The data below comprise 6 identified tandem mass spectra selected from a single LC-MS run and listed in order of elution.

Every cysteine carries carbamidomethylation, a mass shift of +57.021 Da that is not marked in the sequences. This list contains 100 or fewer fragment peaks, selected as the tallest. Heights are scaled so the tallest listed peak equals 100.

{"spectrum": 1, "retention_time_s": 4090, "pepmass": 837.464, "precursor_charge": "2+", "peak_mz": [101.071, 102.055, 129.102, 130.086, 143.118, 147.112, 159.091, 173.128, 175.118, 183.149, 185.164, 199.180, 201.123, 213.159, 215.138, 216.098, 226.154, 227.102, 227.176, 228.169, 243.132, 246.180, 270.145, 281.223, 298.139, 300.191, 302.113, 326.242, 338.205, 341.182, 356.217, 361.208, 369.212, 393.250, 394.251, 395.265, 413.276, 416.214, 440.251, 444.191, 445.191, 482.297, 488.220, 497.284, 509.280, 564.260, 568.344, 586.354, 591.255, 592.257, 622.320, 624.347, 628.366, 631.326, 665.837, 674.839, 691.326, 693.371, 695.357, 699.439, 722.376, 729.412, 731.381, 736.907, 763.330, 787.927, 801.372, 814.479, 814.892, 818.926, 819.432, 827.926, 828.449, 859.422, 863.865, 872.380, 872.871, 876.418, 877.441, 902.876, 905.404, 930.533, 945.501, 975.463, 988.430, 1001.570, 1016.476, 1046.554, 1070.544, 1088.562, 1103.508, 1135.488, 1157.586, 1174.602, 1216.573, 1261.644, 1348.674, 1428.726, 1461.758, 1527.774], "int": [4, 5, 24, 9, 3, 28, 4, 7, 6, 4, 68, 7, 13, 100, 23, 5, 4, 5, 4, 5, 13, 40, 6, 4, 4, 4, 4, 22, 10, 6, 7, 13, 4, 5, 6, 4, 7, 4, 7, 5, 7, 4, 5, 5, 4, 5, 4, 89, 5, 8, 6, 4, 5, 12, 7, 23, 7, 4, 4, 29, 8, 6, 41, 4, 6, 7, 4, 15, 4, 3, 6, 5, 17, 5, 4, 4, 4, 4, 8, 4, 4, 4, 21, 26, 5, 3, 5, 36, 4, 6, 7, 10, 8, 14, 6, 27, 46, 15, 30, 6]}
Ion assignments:
| m/z | ion |
|---|---|
| 147.112 | y(1) |
| 246.180 | y(2) |
| 361.208 | y(3) |
| 586.354 | y(5) |
| 699.439 | y(6) |
| 945.501 | y(8) |
| 1046.554 | y(9) |
| 1174.602 | y(10) |
| 1261.644 | y(11) |
| 631.326 | y(11)^2 |
| 1348.674 | y(12) |
| 674.839 | y(12)^2 |
| 1461.758 | y(13) |
| 731.381 | y(13)^2 |
| 787.927 | y(14)^2 |
| 213.159 | b(2) |
| 326.242 | b(3) |
| 413.276 | b(4) |
| 628.366 | b(6) |
| 729.412 | b(7) |
| 1088.562 | b(10) |
| 1428.726 | b(13) |
| 129.102 | y(1)-H2O |
| 130.086 | y(1)-NH3 |
| 228.169 | y(2)-H2O |
| 568.344 | y(5)-H2O |
| 1157.586 | y(10)-NH3 |
| 622.320 | y(11)-H2O^2 |
| 665.837 | y(12)-H2O^2 |
| 722.376 | y(13)-H2O^2 |
| 395.265 | b(4)-H2O |
| 482.297 | b(5)-H2O |
| 1070.544 | b(10)-H2O |
| 185.164 | a(2) |
| 828.449 | precursor-H2O^2 |
| 173.128 | internal LS-CO |
| 199.180 | internal IL-CO |
| 201.123 | internal LS |
| 216.098 | internal SQ |
| 226.154 | internal PK |
| 227.176 | internal IL |
| 341.182 | internal PKD |
| 416.214 | internal LSSQ |
| 440.251 | internal PKDV |
| 101.071 | imm(Q) |
Best candidate: VILSSQTMDIPKDVK (confidence 99%)
Chemical formula: C73H128N18O24S
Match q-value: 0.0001
Source protein: Large ribosomal subunit protein uL6 alpha-beta domain-containing protein (AXG93_1913s1940, A0A176WLA8)
Residues whose order the peaks leave open: M8-D9, P11-K12

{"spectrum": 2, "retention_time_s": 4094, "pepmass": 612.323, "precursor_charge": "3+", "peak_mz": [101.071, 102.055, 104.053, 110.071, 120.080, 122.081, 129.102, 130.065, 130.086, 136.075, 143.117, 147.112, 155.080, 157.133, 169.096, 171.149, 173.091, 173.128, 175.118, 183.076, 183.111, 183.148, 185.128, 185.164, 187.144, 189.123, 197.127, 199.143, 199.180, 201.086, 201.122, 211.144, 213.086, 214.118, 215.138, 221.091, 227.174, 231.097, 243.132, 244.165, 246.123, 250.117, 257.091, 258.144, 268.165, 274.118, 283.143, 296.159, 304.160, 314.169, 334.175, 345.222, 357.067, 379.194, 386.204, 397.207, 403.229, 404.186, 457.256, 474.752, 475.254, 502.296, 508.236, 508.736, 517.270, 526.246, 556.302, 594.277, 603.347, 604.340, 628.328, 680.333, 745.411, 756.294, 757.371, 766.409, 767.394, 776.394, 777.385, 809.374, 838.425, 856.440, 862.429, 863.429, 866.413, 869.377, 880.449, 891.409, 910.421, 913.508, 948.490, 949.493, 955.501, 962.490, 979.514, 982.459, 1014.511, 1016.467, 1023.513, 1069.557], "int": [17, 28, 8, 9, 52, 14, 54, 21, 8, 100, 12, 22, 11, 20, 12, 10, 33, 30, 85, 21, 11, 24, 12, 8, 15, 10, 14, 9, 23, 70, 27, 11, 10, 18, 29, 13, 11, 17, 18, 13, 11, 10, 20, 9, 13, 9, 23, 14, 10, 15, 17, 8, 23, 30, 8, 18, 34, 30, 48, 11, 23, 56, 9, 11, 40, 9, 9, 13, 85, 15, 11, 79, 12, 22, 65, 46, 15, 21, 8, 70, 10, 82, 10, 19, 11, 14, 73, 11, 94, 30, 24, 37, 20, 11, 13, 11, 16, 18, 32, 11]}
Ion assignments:
| m/z | ion |
|---|---|
| 175.118 | y(1) |
| 304.160 | y(2) |
| 403.229 | y(3) |
| 502.296 | y(4) |
| 603.347 | y(5) |
| 766.409 | y(6) |
| 880.449 | y(7) |
| 979.514 | y(8) |
| 628.328 | b(5) |
| 757.371 | b(6) |
| 379.194 | b(6)^2 |
| 856.440 | b(7) |
| 955.501 | b(8) |
| 1069.557 | b(9) |
| 386.204 | y(3)-NH3 |
| 863.429 | y(7)-NH3 |
| 962.490 | y(8)-NH3 |
| 120.080 | b(2)-H2O^2 |
| 838.425 | b(7)-H2O |
| 101.071 | imm(Q) |
| 102.055 | imm(E) |
| 136.075 | imm(Y) |
Best candidate: KQLEEEVVNYTVVER (confidence 99%)
Chemical formula: C80H131N21O28
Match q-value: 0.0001
Residues whose order the peaks leave open: K1-E5

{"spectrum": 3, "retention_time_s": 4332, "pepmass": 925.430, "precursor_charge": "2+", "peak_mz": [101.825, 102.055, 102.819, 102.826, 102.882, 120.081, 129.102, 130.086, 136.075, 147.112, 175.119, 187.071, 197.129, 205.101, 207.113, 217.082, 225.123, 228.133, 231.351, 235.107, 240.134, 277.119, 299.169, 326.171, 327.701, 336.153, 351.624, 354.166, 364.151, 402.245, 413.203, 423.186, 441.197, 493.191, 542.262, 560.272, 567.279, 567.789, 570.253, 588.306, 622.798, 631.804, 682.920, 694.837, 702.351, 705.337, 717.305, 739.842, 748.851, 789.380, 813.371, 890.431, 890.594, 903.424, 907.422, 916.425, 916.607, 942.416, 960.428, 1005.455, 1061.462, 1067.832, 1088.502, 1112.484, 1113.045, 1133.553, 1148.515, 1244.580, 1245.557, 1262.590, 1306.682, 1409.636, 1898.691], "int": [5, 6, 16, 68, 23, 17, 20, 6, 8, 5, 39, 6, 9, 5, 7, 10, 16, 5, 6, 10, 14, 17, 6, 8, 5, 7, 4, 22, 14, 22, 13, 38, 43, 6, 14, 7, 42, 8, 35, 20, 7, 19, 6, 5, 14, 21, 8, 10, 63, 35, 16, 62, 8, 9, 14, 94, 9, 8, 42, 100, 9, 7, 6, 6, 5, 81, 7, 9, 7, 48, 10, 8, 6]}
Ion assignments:
| m/z | ion |
|---|---|
| 175.119 | y(1) |
| 402.245 | y(3) |
| 588.306 | y(5) |
| 702.351 | y(6) |
| 789.380 | y(7) |
| 890.431 | y(8) |
| 1005.455 | y(9) |
| 1133.553 | y(10) |
| 567.279 | y(10)^2 |
| 1262.590 | y(11) |
| 631.804 | y(11)^2 |
| 705.337 | y(12)^2 |
| 748.851 | y(13)^2 |
| 813.371 | y(14)^2 |
| 225.123 | b(2) |
| 354.166 | b(3) |
| 441.197 | b(4) |
| 717.305 | b(6) |
| 960.428 | b(8) |
| 1148.515 | b(10) |
| 1244.580 | y(11)-H2O |
| 1245.557 | y(11)-NH3 |
| 622.798 | y(11)-H2O^2 |
| 739.842 | y(13)-H2O^2 |
| 207.113 | b(2)-H2O |
| 336.153 | b(3)-H2O |
| 423.186 | b(4)-H2O |
| 570.253 | b(5)-H2O |
| 942.416 | b(8)-H2O |
| 197.129 | a(2) |
| 326.171 | a(3) |
| 413.203 | a(4) |
| 916.425 | precursor-H2O^2 |
| 187.071 | internal GE |
| 217.082 | internal ES |
| 228.133 | internal NI |
| 235.107 | internal SF |
| 277.119 | internal FE |
| 364.151 | internal ESF |
| 493.191 | internal ESFE |
| 102.055 | imm(E) |
| 120.081 | imm(F) |
Best candidate: (-17.03)-QLESFEKDTSNGENIR (confidence 99%)
Chemical formula: C77H120N22O31
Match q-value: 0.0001
Residues whose order the peaks leave open: Q1-L2, G12-E13, N14-I15

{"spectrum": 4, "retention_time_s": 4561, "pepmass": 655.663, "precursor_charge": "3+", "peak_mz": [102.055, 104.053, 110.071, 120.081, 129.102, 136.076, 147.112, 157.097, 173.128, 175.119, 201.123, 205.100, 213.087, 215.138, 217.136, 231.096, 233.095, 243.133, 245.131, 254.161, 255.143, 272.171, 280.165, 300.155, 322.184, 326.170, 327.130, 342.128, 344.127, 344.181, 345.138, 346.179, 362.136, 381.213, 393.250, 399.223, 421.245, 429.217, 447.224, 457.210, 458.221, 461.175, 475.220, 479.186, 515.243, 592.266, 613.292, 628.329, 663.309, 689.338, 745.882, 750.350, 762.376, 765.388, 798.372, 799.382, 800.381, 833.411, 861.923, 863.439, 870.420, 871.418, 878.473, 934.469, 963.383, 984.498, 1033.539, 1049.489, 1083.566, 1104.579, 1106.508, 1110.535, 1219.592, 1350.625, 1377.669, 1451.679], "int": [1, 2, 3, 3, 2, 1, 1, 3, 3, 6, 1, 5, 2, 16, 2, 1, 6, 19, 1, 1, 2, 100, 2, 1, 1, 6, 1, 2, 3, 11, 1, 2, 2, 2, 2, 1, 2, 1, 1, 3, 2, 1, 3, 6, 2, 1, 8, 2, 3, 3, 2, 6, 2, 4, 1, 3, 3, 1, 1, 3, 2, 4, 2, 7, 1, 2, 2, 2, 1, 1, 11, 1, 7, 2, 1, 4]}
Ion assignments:
| m/z | ion |
|---|---|
| 175.119 | y(1) |
| 272.171 | y(2) |
| 613.292 | y(5) |
| 750.350 | y(6) |
| 863.439 | y(7) |
| 934.469 | y(8) |
| 1033.539 | y(9) |
| 1104.579 | y(10) |
| 1377.669 | y(13) |
| 689.338 | y(13)^2 |
| 745.882 | y(14)^2 |
| 861.923 | y(16)^2 |
| 243.133 | b(2) |
| 344.181 | b(3) |
| 475.220 | b(4) |
| 254.161 | y(2)-H2O |
| 255.143 | y(2)-NH3 |
| 326.170 | b(3)-H2O |
| 457.210 | b(4)-H2O |
| 215.138 | a(2) |
| 447.224 | a(4) |
| 205.100 | internal TM-CO |
| 213.087 | internal DP |
| 217.136 | internal ML-CO |
| 231.096 | internal ET |
| 233.095 | internal TM |
| 245.131 | internal ML |
| 322.184 | internal AIH |
| 342.128 | internal PED |
| 344.127 | internal ETM-H2O |
| 345.138 | internal GDTA |
| 346.179 | internal TML |
| 362.136 | internal ETM |
| 479.186 | internal HPED |
| 102.055 | imm(E) |
| 104.053 | imm(M) |
| 110.071 | imm(H) |
Best candidate: IETMLGDTAVAIHPEDPR (confidence 99%)
Chemical formula: C84H137N23O29S
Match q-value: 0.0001
Source protein: valine--tRNA ligase (AXG93_1390s1080, A0A176W9S8)
Residues whose order the peaks leave open: I1-E2, G6-T8, P14-D16

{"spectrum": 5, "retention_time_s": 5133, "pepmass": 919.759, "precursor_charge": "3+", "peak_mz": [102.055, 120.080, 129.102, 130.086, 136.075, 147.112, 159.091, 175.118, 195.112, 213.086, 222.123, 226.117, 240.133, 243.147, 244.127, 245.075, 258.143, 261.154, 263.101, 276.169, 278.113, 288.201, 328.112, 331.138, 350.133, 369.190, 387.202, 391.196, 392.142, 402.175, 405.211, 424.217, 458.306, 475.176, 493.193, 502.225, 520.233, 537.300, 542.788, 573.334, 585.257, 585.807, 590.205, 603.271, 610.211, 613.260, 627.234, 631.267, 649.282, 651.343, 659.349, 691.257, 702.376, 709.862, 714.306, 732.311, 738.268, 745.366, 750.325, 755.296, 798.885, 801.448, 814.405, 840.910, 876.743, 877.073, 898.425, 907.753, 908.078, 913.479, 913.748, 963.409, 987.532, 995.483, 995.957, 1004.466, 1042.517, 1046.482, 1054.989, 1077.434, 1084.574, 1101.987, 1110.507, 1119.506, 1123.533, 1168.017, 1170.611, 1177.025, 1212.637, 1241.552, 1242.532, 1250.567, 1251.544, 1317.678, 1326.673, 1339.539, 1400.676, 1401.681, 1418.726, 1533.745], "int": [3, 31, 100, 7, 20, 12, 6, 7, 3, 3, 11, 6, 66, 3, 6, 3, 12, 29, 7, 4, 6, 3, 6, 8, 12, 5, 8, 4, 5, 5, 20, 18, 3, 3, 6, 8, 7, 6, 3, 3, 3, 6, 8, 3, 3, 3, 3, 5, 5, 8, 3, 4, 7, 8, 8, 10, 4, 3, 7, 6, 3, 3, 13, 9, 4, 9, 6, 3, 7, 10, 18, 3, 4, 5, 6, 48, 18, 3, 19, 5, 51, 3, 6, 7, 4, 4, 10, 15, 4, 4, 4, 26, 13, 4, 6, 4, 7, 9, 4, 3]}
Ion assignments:
| m/z | ion |
|---|---|
| 147.112 | y(1) |
| 261.154 | y(2) |
| 424.217 | y(3) |
| 537.300 | y(4) |
| 651.343 | y(5) |
| 814.405 | y(6) |
| 913.479 | y(7) |
| 1042.517 | y(8) |
| 1170.611 | y(9) |
| 585.807 | y(9)^2 |
| 1317.678 | y(10) |
| 659.349 | y(10)^2 |
| 1418.726 | y(11) |
| 709.862 | y(11)^2 |
| 1533.745 | y(12) |
| 840.910 | y(13)^2 |
| 898.425 | y(14)^2 |
| 1004.466 | y(16)^2 |
| 1054.989 | y(17)^2 |
| 1119.506 | y(18)^2 |
| 1177.025 | y(19)^2 |
| 1250.567 | y(20)^2 |
| 876.743 | y(21)^3 |
| 258.143 | b(2) |
| 405.211 | b(3) |
| 520.233 | b(4) |
| 649.282 | b(5) |
| 750.325 | b(6) |
| 1077.434 | b(9) |
| 129.102 | y(1)-H2O |
| 130.086 | y(1)-NH3 |
| 244.127 | y(2)-NH3 |
| 995.957 | y(16)-NH3^2 |
| 1046.482 | y(17)-NH3^2 |
| 1110.507 | y(18)-H2O^2 |
| 1168.017 | y(19)-H2O^2 |
| 1241.552 | y(20)-H2O^2 |
| 240.133 | b(2)-H2O |
| 387.202 | b(3)-H2O |
| 502.225 | b(4)-H2O |
| 631.267 | b(5)-H2O |
| 732.311 | b(6)-H2O |
| 102.055 | a(1) |
| 913.748 | precursor-H2O^3 |
| 213.086 | internal PD |
| 245.075 | internal DE |
| 263.101 | internal FD |
| 276.169 | internal KF |
| 278.113 | internal YN |
| 328.112 | internal PDD |
| 391.196 | internal KFD |
| 392.142 | internal FDE |
| 475.176 | internal PDDF |
| 493.193 | internal FDET |
| 590.205 | internal PDDFD |
| 691.257 | internal PDDFDT |
| 120.080 | imm(F) |
| 136.075 | imm(Y) |
| 877.073 | y(21)^3 iso1 |
Best candidate: EKFDETPDDFDTFKEVYNLYNK (confidence 99%)
Chemical formula: C126H177N27O43
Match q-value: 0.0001
Residues whose order the peaks leave open: P7-D8

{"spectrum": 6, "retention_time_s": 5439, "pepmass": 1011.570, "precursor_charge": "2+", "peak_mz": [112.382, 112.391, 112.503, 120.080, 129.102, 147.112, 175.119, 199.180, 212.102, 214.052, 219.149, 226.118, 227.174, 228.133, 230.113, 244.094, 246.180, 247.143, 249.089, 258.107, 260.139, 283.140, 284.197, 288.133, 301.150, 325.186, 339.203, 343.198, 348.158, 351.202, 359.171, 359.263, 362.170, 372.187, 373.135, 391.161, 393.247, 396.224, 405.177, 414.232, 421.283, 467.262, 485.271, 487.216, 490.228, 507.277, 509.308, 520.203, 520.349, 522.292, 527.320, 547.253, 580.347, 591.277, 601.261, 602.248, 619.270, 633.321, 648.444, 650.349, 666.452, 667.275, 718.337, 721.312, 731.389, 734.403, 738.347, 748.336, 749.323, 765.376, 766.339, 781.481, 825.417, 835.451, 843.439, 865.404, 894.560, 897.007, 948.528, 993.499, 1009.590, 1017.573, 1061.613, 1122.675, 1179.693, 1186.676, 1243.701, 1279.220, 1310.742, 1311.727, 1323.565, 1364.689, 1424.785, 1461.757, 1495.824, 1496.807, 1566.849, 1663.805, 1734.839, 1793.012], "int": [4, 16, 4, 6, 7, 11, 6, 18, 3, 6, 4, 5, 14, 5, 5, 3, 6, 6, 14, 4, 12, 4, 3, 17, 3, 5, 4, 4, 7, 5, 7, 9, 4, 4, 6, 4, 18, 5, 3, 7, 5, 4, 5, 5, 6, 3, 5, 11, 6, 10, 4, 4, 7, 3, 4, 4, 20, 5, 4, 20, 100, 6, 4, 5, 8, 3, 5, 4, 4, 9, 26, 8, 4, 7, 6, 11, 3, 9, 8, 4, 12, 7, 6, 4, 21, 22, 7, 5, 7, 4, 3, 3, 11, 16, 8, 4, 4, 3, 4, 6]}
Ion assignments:
| m/z | ion |
|---|---|
| 147.112 | y(1) |
| 246.180 | y(2) |
| 359.263 | y(3) |
| 666.452 | y(6) |
| 781.481 | y(7) |
| 894.560 | y(8) |
| 1009.590 | y(9) |
| 1122.675 | y(10) |
| 1179.693 | y(11) |
| 1310.742 | y(12) |
| 1424.785 | y(13) |
| 1495.824 | y(14) |
| 1566.849 | y(15) |
| 227.174 | b(2) |
| 527.320 | b(6) |
| 843.439 | b(9) |
| 129.102 | y(1)-H2O |
| 509.308 | b(6)-H2O |
| 580.347 | b(7)-H2O |
| 825.417 | b(9)-H2O |
| 199.180 | a(2) |
| 212.102 | internal AGT-H2O |
| 230.113 | internal AGT |
| 301.150 | internal AGTA |
| 343.198 | internal IAGT |
| 421.283 | internal PPIL |
| 520.349 | internal PPILV |
Best candidate: IIAGTAANMGIDIDPPILVK (confidence 99%)
Chemical formula: C91H156N22O27S
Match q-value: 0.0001
Source protein: Large ribosomal subunit protein uL11c (AXG93_2035s1510, A0A176VQ30)
Residues whose order the peaks leave open: A3-T5, P15-I17

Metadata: Biological source: Marchantia polymorpha. Sample conditions: run type: fraction series; material: thallus with rhizoids; pooled conditions: Tak-1, Tak-2, Mpfer-1, Mpmri-1; extract: strong cation exchange fractionation; fraction: SCX fraction 7. Proteolytic enzyme: trypsin. The instrument in this experiment was Q Exactive Plus; ions were fragmented by HCD.